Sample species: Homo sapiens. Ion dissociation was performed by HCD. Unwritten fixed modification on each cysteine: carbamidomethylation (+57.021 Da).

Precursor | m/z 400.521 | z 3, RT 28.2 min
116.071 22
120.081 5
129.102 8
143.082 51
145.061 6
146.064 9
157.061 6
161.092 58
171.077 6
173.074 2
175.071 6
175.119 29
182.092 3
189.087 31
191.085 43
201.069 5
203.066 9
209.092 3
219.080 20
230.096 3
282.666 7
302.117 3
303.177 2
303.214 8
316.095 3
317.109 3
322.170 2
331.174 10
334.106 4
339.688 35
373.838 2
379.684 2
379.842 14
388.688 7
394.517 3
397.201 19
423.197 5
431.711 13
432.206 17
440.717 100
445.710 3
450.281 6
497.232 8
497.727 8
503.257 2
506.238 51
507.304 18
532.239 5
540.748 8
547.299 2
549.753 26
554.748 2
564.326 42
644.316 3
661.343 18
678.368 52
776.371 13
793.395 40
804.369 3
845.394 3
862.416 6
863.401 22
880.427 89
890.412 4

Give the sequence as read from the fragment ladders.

The precursor's neutral mass is 1198.541 Da, given m/z 400.521 and charge 3+.

y fragments, read from the C-terminus, starting with one water and one proton (19.018):
y1 175.119: +156.101 = R
y2 303.214: +128.095 = K
y3 450.281: +147.067 = F
y4 507.304: +57.023 = G
y5 564.326: +57.022 = G
y6 678.368: +114.042 = N
y7 793.395: +115.027 = D
y8 880.427: +87.032 = S
From the last y ion up to MH+: 319.12 = a gap, left open

The steps fix {319.12}SDNGGFKR, where a mass stands for residues that they leave open.

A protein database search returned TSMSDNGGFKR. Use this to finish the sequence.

319.12 = TSM (calculated 319.120)
The peptide's calculated mass is 1198.540 Da.

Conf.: 0.99
Ion assignments: 120.081 = immonium F, 161.092 = a2, 171.077 = b2-H2O, 175.071 = int(SD-CO), 175.119 = y1, 189.087 = b2, 191.085 = int(SM-CO), 201.069 = int(SM-H2O), 203.066 = int(SD), 219.080 = int(SM), 282.666 = y5++, 302.117 = b3-H2O, 303.214 = y2, 316.095 = int(MSD-H2O), 317.109 = int(SDN), 331.174 = y6-NH3++, 334.106 = int(MSD), 339.688 = y6++, 388.688 = y7-NH3++, 394.517 = precursor-H2O+++, 397.201 = y7++, 431.711 = y8-H2O++, 432.206 = y8-NH3++, 440.717 = y8++, 450.281 = y3, 497.232 = y9-H2O++, 497.727 = y9-NH3++, 506.238 = y9++, 507.304 = y4, 540.748 = y10-H2O++, 547.299 = y5-NH3, 549.753 = y10++, 564.326 = y5, 661.343 = y6-NH3, 678.368 = y6, 776.371 = y7-NH3, 793.395 = y7, 862.416 = y8-H2O, 863.401 = y8-NH3, 880.427 = y8